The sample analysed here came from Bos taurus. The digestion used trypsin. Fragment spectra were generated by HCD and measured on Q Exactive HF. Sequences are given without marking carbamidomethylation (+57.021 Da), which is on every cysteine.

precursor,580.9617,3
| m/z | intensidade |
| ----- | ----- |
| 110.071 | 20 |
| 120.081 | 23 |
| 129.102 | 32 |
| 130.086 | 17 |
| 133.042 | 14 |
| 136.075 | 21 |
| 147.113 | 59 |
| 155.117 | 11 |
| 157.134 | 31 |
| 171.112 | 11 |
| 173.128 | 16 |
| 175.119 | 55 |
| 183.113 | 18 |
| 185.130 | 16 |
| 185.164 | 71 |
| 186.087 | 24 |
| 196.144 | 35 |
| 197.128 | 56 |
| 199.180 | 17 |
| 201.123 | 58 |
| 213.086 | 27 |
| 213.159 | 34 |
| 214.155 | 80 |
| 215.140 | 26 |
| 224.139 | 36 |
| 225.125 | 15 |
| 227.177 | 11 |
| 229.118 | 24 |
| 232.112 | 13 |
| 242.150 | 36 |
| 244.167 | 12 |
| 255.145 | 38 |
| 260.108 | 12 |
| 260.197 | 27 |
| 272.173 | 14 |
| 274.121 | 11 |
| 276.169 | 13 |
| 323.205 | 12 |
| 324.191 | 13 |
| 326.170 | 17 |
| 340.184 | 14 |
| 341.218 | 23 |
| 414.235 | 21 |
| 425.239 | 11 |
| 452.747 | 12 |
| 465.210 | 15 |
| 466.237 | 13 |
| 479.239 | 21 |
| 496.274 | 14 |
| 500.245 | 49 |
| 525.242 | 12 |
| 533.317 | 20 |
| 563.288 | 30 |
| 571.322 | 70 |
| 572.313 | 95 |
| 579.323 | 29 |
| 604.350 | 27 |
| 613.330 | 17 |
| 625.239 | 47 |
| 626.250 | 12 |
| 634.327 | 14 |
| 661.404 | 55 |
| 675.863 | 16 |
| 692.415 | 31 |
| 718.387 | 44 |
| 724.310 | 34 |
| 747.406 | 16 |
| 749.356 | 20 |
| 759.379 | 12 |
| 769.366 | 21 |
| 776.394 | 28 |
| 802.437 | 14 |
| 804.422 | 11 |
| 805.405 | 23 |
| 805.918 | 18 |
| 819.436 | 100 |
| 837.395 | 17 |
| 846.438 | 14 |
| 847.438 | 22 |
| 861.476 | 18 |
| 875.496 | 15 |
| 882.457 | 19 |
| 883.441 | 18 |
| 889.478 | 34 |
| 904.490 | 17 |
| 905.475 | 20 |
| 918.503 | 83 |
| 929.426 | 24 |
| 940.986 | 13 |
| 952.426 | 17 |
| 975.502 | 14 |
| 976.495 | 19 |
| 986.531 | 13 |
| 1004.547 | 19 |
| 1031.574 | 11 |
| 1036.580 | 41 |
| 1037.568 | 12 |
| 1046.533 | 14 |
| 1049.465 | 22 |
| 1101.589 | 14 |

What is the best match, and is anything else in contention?
1. KAHEILPDLVCCSAK [99%]

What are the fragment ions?
147.113: y1
465.210: y4
625.239: y5
724.310: y6
837.395: y7
952.426: y8
1049.465: y9
525.242: y9^2+
466.237: b4
579.323: b5
692.415: b6
904.490: b8
452.747: b8^2+
129.102: y1-18
130.086: y1-17
201.123: y2-17
183.113: b2-17
110.071: H immonium
133.042: C(cam) immonium
Looks chimeric with: REVDLYLPR, 2+, precursor 580.82. Ions: y1 175.119, y2 272.173, b4 500.245, b5 613.330, y5 661.404, b6 776.394, y7 875.496, b7 889.478, b8 986.531